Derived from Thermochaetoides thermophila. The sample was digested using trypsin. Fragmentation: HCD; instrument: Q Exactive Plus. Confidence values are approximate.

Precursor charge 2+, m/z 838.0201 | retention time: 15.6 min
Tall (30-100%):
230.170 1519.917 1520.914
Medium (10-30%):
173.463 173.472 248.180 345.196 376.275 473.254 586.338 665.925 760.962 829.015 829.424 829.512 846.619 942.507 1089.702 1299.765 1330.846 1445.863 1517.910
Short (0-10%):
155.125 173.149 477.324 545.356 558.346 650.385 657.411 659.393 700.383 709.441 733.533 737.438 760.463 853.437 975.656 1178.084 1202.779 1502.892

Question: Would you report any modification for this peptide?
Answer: Yes. What should be reported: a TMT 6/10/11-plex tag on the N-terminus, a TMT 6/10/11-plex tag on K7 and a TMT 6/10/11-plex tag on K8.

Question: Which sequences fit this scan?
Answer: [TMT6plex]-DQINELK[TMT6plex]K[TMT6plex] (99%)

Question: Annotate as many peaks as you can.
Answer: 376.28 is y1, 733.53 is y2, 846.62 is y3, 975.66 is y4, 1089.70 is y5, 545.36 is y5 2+, 1202.78 is y6, 1330.85 is y7, 665.93 is y7 2+, 345.20 is b1, 473.25 is b2, 586.34 is b3, 700.38 is b4, 829.42 is b5, 942.51 is b6, 1299.77 is b7, 650.39 is b7 2+, 657.41 is y7-NH3 2+, 558.35 is a3, 829.02 is parent-H2O 2+, 829.51 is parent-NH3 2+, 230.17 is cleaved tag